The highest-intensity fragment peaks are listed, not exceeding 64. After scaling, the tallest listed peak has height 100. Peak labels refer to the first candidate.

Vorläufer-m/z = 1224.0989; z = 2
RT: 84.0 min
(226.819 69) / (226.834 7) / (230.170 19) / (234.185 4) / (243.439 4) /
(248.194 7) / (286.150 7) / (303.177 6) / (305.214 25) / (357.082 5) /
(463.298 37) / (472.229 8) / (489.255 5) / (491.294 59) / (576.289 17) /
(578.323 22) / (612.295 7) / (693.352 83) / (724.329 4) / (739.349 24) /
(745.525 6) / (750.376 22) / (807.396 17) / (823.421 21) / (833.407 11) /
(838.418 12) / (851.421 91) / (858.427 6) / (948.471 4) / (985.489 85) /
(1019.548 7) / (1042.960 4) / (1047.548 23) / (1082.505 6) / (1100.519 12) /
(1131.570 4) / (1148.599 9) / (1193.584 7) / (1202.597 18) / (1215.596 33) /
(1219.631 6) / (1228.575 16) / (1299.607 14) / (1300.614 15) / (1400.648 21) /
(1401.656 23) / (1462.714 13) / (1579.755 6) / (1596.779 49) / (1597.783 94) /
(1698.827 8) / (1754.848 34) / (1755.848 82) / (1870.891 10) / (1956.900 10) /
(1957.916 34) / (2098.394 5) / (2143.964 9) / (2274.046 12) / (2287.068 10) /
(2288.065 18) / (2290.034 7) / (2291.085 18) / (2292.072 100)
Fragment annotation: 286.150 is y2-NH3+, 303.177 is y2+, 305.214 is whole tag, 463.298 is a1+, 472.229 is y3-NH3+, 489.255 is y3+, 491.294 is b1+, 576.289 is y4+, 578.323 is b2+, 612.295 is internal-PVTAQD, 693.352 is b3+, 739.349 is y5+, 750.376 is b4+, 823.421 is a5+, 833.407 is b5-H2O+, 838.418 is y6+, 851.421 is b5+, 948.471 is b6+, 985.489 is y7+, 1019.548 is a7+, 1047.548 is b7+, 1082.505 is y8-H2O+, 1100.519 is y8+, 1148.599 is b8+, 1215.596 is parent-NH3++, 1219.631 is b9+, 1228.575 is y9+, 1299.607 is y10+, 1300.614 is y10+ M+1, 1400.648 is y11+, 1401.656 is y11+ M+1, 1462.714 is b11+, 1579.755 is y13-NH3+, 1596.779 is y13+, 1597.783 is y13+ M+1, 1754.848 is y15+, 1956.900 is y17+
Best candidate: [+304.2071]-WSDGTPVTAQDFVYSWQR - almost certain
Monoisotopic mass: 2446.1878 Da | Precursor error: -1.9 ppm | Explained intensity: 65% | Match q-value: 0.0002 | Neutral mass: 2446.183 Da | Order not shown by the fragments: Q17-R18

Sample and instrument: The enzyme used for digestion was trypsin. For these measurements the instrument was Orbitrap Fusion Lumos.